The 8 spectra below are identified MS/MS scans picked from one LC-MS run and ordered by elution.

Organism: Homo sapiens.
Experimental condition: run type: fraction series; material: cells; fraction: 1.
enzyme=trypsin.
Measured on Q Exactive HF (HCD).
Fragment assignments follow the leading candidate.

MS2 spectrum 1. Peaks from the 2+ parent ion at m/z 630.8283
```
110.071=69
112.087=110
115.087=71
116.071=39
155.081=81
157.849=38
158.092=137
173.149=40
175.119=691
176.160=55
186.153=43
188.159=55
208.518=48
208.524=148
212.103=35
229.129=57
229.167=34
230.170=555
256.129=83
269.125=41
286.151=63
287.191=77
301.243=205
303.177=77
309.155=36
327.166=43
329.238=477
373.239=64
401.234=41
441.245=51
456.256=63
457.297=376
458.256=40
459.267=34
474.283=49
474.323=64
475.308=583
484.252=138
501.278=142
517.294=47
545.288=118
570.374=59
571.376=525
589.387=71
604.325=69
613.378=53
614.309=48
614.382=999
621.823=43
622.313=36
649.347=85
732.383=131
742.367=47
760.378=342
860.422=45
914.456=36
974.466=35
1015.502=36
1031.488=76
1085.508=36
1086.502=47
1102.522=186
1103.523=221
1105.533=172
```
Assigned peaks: 175.119 y1, 230.170 whole tag, 760.378 b6, 501.278 y5, 484.252 y5-NH3, 158.092 y1-NH3, 732.383 a6, 545.288 b4, 112.087 imm(R-NH3), 256.129 int PGT, 287.191 b1, 373.239 a2, 229.129 y2-NH3, 614.309 b5-H2O, 517.294 a4, 742.367 b6-H2O, 860.422 y9, 621.823 precursor-H2O++, 327.166 int PGTA, 401.234 b2, 458.256 b3, 622.313 precursor-NH3++, 914.456 b8, 1015.502 b9, 974.466 y10
Candidates, best first:
#1 (tmt)-GNGSSQPGTAR: 0.99
Formula: C47[13C]4H86N17[15N]O19; Matched intensity: 36%; Bonds covered: 8 of 10; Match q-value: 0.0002; Source protein: Ras-related protein Rab-21 (RAB21, Q9UL25); Observed mass: 1259.642 Da

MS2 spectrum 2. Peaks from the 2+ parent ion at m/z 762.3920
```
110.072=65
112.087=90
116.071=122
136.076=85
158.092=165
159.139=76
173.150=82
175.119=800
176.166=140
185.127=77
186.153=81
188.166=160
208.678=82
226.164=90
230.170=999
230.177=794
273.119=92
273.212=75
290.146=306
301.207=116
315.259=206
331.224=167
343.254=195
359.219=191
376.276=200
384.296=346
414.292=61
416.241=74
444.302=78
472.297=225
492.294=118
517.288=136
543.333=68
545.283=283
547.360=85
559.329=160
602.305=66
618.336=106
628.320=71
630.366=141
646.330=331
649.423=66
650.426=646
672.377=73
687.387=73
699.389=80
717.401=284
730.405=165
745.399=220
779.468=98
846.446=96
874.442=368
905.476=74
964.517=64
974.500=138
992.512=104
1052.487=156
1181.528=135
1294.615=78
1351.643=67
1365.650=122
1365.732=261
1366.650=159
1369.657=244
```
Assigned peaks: 230.170 whole tag, 175.119 y1, 290.146 y2, 717.401 b5, 472.297 b2, 315.259 a1, 343.254 b1, 158.092 y1-NH3, 559.329 b3, 1052.487 y10, 630.366 b4, 974.500 b8-H2O, 1181.528 y11, 992.512 b8, 273.119 y2-NH3, 112.087 imm(R-NH3), 699.389 b5-H2O, 444.302 a2, 905.476 b7, 964.517 a8
Candidates, best first:
#1 (tmt)-LESASTSSLEDR: 0.99
Formula: C59[13C]4H107N16[15N]O26; Matched intensity: 39%; Bonds covered: 9 of 11; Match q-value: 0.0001; Source protein: Pre-mRNA-splicing factor CWC25 homolog (CWC25, Q9NXE8); Observed mass: 1522.769 Da

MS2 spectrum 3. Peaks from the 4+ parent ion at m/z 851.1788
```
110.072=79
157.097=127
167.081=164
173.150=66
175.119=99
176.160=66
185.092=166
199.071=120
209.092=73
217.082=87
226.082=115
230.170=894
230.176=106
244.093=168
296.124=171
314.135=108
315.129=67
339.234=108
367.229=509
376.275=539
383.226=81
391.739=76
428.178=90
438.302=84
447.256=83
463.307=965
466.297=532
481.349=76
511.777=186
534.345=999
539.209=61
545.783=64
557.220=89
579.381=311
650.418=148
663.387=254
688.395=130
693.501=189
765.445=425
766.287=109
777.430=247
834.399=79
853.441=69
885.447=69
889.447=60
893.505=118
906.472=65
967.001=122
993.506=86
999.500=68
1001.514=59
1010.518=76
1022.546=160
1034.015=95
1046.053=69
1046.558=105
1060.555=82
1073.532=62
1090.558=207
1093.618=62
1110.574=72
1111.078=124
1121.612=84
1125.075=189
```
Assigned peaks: 534.345 y3, 463.307 y2, 230.170 whole tag, 376.275 y1, 466.297 b2, 367.229 b1, 765.445 b5, 579.381 b3, 663.387 y4, 777.430 y5, 1090.558 y8, 511.777 b7++, 296.124 int EPS-H2O, 244.093 int DQ, 185.092 int PS, 167.081 int PS-H2O, 1022.546 b7, 650.418 b4, 157.097 int PS-CO, 199.071 int ES-H2O, 893.505 b6, 314.135 int EPS, 339.234 a1, 428.178 int PSEN, 557.220 int PSENE, 217.082 int ES, 993.506 y7, 438.302 a2, 1121.612 b8, 447.256 b6++, 383.226 b5++, 110.072 imm(H), 315.129 int ADQ, 906.472 y6, 545.783 y8++, 1073.532 y8-NH3, 1093.618 a8, 889.447 y6-NH3
Candidates, best first:
#1 (tmt)-HVIADQEVM(ox)ETNRVESVEPSENEASK(tmt): 0.99
Formula: C136[13C]8H235N37[15N]2O53S; Matched intensity: 78%; Bonds covered: 16 of 25; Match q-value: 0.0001; Source protein: Pinin (PNN, Q9H307); Observed mass: 3400.686 Da

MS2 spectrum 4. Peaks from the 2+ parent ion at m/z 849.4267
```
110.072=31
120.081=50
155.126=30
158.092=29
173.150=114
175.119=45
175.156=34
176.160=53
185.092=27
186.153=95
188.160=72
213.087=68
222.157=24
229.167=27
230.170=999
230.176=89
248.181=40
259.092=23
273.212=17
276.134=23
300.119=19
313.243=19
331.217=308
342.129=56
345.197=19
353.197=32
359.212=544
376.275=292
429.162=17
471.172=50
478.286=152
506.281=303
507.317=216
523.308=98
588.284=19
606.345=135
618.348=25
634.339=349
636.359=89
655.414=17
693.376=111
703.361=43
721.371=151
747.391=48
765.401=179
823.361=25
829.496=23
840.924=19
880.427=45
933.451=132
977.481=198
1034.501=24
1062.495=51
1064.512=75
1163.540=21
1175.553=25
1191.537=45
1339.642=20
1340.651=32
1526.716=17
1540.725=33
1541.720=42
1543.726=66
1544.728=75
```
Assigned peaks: 230.170 whole tag, 359.212 b1, 634.339 b3, 331.217 a1, 506.281 b2, 376.275 y1, 507.317 y2, 977.481 y6, 765.401 y4, 478.286 a2, 721.371 b4, 606.345 a3, 933.451 b6, 693.376 a4, 636.359 y3, 1064.512 y7, 213.087 int PD, 342.129 int PDE, 1062.495 b7, 471.172 int PDEE, 120.081 imm(F), 747.391 y4-H2O, 1191.537 b8, 880.427 y5, 703.361 b4-H2O, 1340.651 y9 isotope, 185.092 int SP, 1175.553 y8-NH3, 618.348 y3-H2O, 1034.501 a7, 259.092 int EE, 276.134 int FQ, 1163.540 a8, 1339.642 y9, 300.119 int SPD, 429.162 int SPDE
Candidates, best first:
#1 (tmt)-EFQSPDEEMK(tmt): 0.99
Formula: C68[13C]8H118N14[15N]2O25S; Matched intensity: 80%; Bonds covered: 9 of 9; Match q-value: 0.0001; Source protein: Splicing factor 3B subunit 1 (SF3B1, O75533); Observed mass: 1696.839 Da

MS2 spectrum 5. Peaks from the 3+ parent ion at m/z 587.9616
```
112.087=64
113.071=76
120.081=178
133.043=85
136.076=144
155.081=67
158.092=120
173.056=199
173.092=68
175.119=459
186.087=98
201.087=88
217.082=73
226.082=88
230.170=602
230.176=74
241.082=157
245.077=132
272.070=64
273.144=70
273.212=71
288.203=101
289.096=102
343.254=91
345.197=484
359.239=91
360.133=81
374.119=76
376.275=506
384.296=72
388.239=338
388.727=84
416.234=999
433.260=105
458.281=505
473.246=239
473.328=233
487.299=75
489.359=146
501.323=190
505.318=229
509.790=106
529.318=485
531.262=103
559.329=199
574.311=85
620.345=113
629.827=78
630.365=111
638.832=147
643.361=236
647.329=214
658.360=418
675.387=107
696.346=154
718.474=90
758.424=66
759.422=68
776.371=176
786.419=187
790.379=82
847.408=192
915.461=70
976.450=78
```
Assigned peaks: 230.170 whole tag, 458.281 b2, 175.119 y1, 658.360 b4, 647.329 y5, 559.329 a3, 847.408 y7, 786.419 b5, 776.371 y6, 158.092 y1-NH3, 630.365 a4, 288.203 y2, 359.239 y3, 343.254 b1, 133.043 imm(C(cam)), 360.133 int C(cam)QA, 976.450 y8, 487.299 y4, 915.461 b6, 758.424 a5, 112.087 imm(R-NH3)
Candidates, best first:
#1 (tmt)-LDEAQEAEC(cam)QALR: 0.95
Formula: C69[13C]4H121N20[15N]O27S; Matched intensity: 35%; Bonds covered: 11 of 12; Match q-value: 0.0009; Source protein: Serine/threonine-protein kinase TAO3 (TAOK3, Q9H2K8); Observed mass: 1760.863 Da

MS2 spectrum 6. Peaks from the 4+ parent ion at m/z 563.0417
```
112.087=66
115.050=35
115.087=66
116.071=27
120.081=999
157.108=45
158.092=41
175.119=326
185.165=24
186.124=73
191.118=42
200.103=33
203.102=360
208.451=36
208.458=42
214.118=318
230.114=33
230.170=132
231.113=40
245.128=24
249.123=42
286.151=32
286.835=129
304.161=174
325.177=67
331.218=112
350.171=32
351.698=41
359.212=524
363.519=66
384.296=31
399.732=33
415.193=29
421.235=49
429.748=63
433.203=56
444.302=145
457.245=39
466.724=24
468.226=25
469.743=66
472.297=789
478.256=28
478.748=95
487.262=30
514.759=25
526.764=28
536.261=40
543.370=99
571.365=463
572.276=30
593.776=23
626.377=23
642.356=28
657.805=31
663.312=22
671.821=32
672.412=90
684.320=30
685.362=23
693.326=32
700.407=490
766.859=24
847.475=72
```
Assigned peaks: 120.081 imm(F), 472.297 b2, 359.212 b1, 700.407 b4, 571.365 b3, 175.119 y1, 304.161 y2, 444.302 a2, 230.170 whole tag, 286.835 y6+++, 331.218 a1, 543.370 a3, 478.748 y7-NH3++, 672.412 a4, 847.475 b5, 325.177 y7+++, 112.087 imm(R-NH3), 363.519 y8+++, 429.748 y6++, 433.203 y3, 421.235 y6-NH3++, 157.108 y1-H2O, 351.698 y5++, 158.092 y1-NH3, 536.261 y8-NH3++, 200.103 int AQ, 693.326 y11-NH3++, 286.151 y2-H2O, 657.805 y10-NH3++, 572.276 y4-NH3, 487.262 y7++, 415.193 y3-H2O, 478.256 y7-H2O++, 468.226 y11+++, 766.859 y12-NH3++, 593.776 y9-NH3++, 685.362 y5-NH3
Candidates, best first:
#1 (tmt)-ELVEFAQDDDRLREER: 0.99
Formula: C92[13C]4H154N27[15N]O34; Matched intensity: 78%; Bonds covered: 12 of 15; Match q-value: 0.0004; Source protein: Clathrin interactor 1 (CLINT1, Q14677); Observed mass: 2248.138 Da

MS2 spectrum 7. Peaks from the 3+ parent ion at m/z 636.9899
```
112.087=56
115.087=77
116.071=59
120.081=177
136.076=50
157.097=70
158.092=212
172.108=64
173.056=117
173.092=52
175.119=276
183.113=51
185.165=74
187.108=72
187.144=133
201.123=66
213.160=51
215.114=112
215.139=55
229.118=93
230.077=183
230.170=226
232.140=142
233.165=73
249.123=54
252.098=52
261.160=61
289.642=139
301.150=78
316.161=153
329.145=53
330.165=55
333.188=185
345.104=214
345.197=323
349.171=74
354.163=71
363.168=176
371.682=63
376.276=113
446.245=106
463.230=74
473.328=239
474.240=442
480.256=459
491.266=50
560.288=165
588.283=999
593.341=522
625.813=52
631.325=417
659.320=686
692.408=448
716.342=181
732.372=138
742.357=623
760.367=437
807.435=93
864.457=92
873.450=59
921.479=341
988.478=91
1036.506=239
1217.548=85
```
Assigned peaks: 588.283 b3, 659.320 b4, 742.357 b5-H2O, 593.341 y5, 480.256 y4, 692.408 y6, 474.240 b2, 760.367 b5, 631.325 a4, 921.479 y9, 345.197 b1, 175.119 y1, 1036.506 y10, 230.170 whole tag, 345.104 int DGGD, 158.092 y1-NH3, 333.188 y3, 230.077 int DGG, 120.081 imm(F), 560.288 a3, 316.161 y3-NH3, 232.140 y2, 732.372 a5, 187.144 int TL-CO, 173.056 int DG, 215.114 y2-NH3, 446.245 a2, 229.118 int LD, 807.435 y7, 864.457 y8, 988.478 b7, 1217.548 b10, 463.230 y4-NH3, 185.165 int VL-CO, 233.165 int LF-CO, 201.123 int LD-CO, 261.160 int LF, 873.450 b6, 112.087 imm(R-NH3), 330.165 int TLD, 215.139 int TL, 249.123 int FT, 329.145 int GGDV, 173.092 int AT, 213.160 int VL
Candidates, best first:
#1 (tmt)-DENATLDGGDVLFTGR: 0.99
Formula: C78[13C]4H130N21[15N]O30; Matched intensity: 85%; Bonds covered: 15 of 15; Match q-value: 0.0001; Source protein: N(G),N(G)-dimethylarginine dimethylaminohydrolase 1 (DDAH1, O94760); Observed mass: 1907.948 Da

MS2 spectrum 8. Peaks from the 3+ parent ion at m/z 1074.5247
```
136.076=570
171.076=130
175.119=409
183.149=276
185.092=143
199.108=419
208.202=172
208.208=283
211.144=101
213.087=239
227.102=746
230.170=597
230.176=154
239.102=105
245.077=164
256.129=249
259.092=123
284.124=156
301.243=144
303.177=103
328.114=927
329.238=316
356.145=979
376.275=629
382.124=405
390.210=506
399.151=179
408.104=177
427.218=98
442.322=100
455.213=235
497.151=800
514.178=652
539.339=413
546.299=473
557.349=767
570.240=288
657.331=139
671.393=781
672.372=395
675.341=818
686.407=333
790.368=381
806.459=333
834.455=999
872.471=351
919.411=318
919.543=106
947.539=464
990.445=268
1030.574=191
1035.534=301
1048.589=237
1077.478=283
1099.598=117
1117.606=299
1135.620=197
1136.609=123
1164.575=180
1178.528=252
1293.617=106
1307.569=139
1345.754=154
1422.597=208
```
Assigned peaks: 834.455 b5, 356.145 int PEE, 675.341 y6, 671.393 b4, 557.349 b3, 227.102 int PE, 230.170 whole tag, 136.076 imm(Y), 390.210 y3, 546.299 y5, 947.539 b6, 199.108 int PE-CO, 539.339 b3-H2O, 175.119 y1, 790.368 y7, 806.459 a5, 919.411 y8, 329.238 b1, 1117.606 b8-H2O, 570.240 int PEEVD, 1077.478 y10, 183.149 int PL-CO, 990.445 y9, 1178.528 y11, 1048.589 b7, 455.213 int PEEV, 1422.597 y13, 1135.620 b8, 1030.574 b7-H2O, 245.077 int DE, 1345.754 b10, 301.243 a1, 185.092 int SP, 657.331 y6-H2O, 1307.569 y12, 259.092 int EE, 919.543 a6, 303.177 y2, 211.144 int PL, 442.322 b2
Candidates, best first:
#1 (tmt)-VLDNYLTSPLPEEVDETSAEDEGVSQR: 0.99
Formula: C134[13C]4H218N33[15N]O54; Matched intensity: 67%; Bonds covered: 21 of 26; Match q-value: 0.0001; Source protein: Chloride intracellular channel protein 1 (CLIC1, O00299); Observed mass: 3220.552 Da